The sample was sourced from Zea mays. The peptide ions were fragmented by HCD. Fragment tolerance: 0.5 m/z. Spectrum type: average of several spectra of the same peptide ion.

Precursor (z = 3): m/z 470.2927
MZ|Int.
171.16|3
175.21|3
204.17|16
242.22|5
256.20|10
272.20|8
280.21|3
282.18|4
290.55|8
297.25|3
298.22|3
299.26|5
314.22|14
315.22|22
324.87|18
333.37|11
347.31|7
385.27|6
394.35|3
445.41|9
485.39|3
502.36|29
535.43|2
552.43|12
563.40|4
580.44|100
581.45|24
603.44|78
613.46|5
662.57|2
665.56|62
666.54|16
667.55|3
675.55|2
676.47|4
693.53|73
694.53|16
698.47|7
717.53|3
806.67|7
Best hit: VRLPNLLTGLQGK (0.99)
Modifications: none | Matched intensity: 71% | Bonds covered: 7 of 12 | Residues whose order the peaks leave open: V1-R2, L3-N5, L10-Q11, G12-K13
Peak annotations: 204.17 y(2) | 256.20 b(2) | 314.22 y(3)-H2O | 315.22 y(3)-NH3 | 347.31 b(6)^2+ | 445.41 y(4) | 485.39 y(5)-NH3 | 502.36 y(5) | 552.43 a(5) | 563.40 b(5)-NH3 | 580.44 b(5) | 581.45 b(5) 13C | 603.44 y(6) or b(11)^2+ | 675.55 b(6)-H2O | 676.47 b(6)-NH3 | 693.53 b(6) | 694.53 b(6) 13C | 698.47 y(7)-H2O | 806.67 b(7)